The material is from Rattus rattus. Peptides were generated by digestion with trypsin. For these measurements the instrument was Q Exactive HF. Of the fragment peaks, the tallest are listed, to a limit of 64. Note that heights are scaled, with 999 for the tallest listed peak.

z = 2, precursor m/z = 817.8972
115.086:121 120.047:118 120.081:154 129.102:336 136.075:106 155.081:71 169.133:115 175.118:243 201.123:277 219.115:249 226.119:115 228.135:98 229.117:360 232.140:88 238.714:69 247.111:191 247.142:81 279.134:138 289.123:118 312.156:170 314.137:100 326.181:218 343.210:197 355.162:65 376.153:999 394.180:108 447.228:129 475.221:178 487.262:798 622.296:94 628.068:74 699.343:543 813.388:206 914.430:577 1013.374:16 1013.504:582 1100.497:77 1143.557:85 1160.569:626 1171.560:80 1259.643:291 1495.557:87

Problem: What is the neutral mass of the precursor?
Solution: The calculation (m/z − 1.00728) × 2 returns 1633.780 Da.

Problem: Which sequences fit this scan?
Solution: DLM[+15.9949]VFVTNPDGSPAR - near certain, 99%

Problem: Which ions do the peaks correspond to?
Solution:
b3 376.153
y5 487.262
y11 1160.569
y10 1013.504
y9 914.430
y7 699.343
b2 229.117
y12 1259.643
a2 201.123
int. M[+15.9949]V-CO 219.115
y1 175.118
y3-NH3 326.181
y8 813.388
y3 343.210
int. M[+15.9949]V 247.111
b4 475.221
b3-CH4SO 312.156
imm. F 120.081
a4 447.228
int. M[+15.9949]VF 394.180
b5 622.296
y11-NH3 1143.557
int. VF 247.142

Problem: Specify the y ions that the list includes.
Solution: y1, y3, y5, y7, y8, y9, y10, y11 and y12.

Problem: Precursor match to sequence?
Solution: The mass error is +1.7 ppm, as the calculated m/z is 817.8958.